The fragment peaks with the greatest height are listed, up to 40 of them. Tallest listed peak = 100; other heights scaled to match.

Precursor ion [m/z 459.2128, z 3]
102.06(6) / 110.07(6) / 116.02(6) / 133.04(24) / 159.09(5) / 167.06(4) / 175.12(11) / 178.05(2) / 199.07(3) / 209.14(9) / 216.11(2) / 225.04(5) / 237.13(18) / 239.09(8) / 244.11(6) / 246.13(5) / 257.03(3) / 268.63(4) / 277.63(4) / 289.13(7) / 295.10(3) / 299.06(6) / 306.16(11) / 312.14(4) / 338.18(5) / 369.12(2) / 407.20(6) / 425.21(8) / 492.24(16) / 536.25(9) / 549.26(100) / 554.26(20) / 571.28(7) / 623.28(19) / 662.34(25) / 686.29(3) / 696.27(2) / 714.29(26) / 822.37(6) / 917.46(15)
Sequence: HVTSEC[Carbamidomethyl]LGWMR
ID confidence: 99%
Molecular formula: C58H90N18O17S2; Calculated monoisotopic mass: 1374.6173 Da; Cleavages seen: 9 of 10; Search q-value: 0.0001; Source protein: Desmoplakin (DSP, P15924); Position in protein: 186-196; Organism: Homo sapiens
Assignments: 102.06: immonium E, 110.07: immonium H, 133.04: immonium C(cam), 159.09: immonium W, 175.12: y(1), 209.14: a(2), 216.11: internal GW-CO, 237.13: b(2), 244.11: internal GW, 268.63: b(5)-H2O 2+, 277.63: b(5) 2+, 289.13: y(2)-NH3, 306.16: y(2), 338.18: b(3), 407.20: b(4)-H2O, 425.21: b(4), 492.24: y(3), 536.25: b(5)-H2O, 549.26: y(4), 554.26: b(5), 662.34: y(5), 686.29: a(6), 696.27: b(6)-H2O, 714.29: b(6), 822.37: y(6)

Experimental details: The specimen is from Homo sapiens. Sample conditions: strain: HEK293; material: nuclear extract; extract: biotinylated RNA oligonucleotide pull-down. Digestion protease: trypsin. Measurements were performed with Q Exactive as the instrument. Peaks come from MaxQuant's processed lists, in which most multiply charged fragments are given as 1+.